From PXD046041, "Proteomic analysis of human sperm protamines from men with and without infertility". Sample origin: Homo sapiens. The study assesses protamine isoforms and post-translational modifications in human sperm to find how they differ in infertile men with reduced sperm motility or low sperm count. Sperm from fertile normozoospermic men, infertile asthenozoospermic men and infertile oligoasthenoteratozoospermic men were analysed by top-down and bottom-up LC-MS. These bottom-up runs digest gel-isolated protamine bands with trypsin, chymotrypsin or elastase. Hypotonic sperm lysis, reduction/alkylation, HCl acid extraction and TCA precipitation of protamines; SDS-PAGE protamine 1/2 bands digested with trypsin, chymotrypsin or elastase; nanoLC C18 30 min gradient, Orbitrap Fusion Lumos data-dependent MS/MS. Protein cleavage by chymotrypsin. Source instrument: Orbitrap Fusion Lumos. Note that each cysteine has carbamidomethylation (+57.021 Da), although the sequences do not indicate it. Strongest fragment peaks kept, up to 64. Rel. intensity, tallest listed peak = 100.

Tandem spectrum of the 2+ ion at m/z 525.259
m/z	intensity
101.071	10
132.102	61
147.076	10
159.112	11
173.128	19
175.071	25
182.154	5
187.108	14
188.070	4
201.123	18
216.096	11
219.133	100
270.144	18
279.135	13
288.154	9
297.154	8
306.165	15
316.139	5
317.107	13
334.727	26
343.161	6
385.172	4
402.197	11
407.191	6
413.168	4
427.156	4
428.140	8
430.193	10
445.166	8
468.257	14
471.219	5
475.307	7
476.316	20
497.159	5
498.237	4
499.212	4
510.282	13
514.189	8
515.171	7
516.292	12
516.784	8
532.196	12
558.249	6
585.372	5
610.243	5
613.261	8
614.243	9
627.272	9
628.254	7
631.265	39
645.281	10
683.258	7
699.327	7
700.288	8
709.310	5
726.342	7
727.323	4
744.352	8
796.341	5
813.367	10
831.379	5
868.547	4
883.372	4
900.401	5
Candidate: VSQSNDLSSL (99%)
Theoretical neutral mass: 1048.5037 Da
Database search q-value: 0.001
From protein: Sperm acrosome-associated protein 9 (SPACA9, Q96E40)
Protein positions: 104-113
Organism: Homo sapiens
Assigned peaks: {"101.071": "Imm-Q", "132.102": "y1", "147.076": "int. SS-CO", "159.112": "a2", "175.071": "int. SS", "187.108": "b2", "201.123": "y2-H2O", "216.096": "int. SQ", "219.133": "y2", "288.154": "y3-H2O", "297.154": "b3-H2O", "306.165": "y3", "317.107": "int. SND", "343.161": "int. NDL", "385.172": "b4-NH3", "402.197": "b4", "430.193": "int. SNDL", "445.166": "int. QSND", "499.212": "b5-NH3", "613.261": "b6-H2O", "614.243": "b6-NH3", "631.265": "b6", "726.342": "b7-H2O", "727.323": "b7-NH3", "744.352": "b7", "813.367": "b8-H2O", "831.379": "b8", "900.401": "b9-H2O"}